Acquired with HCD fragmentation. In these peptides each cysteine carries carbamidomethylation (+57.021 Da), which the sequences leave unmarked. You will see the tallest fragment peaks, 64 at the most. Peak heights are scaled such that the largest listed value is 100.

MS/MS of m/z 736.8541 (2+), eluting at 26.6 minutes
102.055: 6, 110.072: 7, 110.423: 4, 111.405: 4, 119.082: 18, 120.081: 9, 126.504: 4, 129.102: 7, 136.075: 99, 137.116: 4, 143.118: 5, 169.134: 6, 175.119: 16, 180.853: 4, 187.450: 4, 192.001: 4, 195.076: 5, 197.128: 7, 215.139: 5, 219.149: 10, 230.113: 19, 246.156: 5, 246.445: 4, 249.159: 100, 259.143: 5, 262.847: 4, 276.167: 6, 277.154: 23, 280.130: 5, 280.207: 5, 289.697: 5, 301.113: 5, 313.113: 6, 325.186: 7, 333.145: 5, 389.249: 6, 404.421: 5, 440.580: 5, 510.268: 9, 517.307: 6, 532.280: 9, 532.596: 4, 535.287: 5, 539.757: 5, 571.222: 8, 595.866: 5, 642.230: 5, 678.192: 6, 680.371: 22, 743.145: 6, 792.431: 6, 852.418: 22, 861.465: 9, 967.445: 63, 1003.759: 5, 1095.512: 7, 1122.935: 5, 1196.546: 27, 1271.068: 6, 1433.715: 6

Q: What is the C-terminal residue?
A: Threonine, written T.

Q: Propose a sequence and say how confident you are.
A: YITQN(+0.98)GDYQLRT - very high, 99%

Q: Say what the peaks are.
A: a2 (249.159), Imm-Y (136.075), y8 (967.445), y10 (1196.546), b2 (277.154), y5 (680.371), y7 (852.418), internal-TQ (230.113), y9 (1095.512), internal-IT-H2O (197.128), y3 (389.249), y4 (517.307), y1-H2O (102.055), y2 (276.167), internal-IT (215.139), internal-QN(+0.98)G (301.113), b2-H2O (259.143)

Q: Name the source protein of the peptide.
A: AP-1 complex subunit mu-1 (AP1M1, Q9BXS5), residues 411 to 422.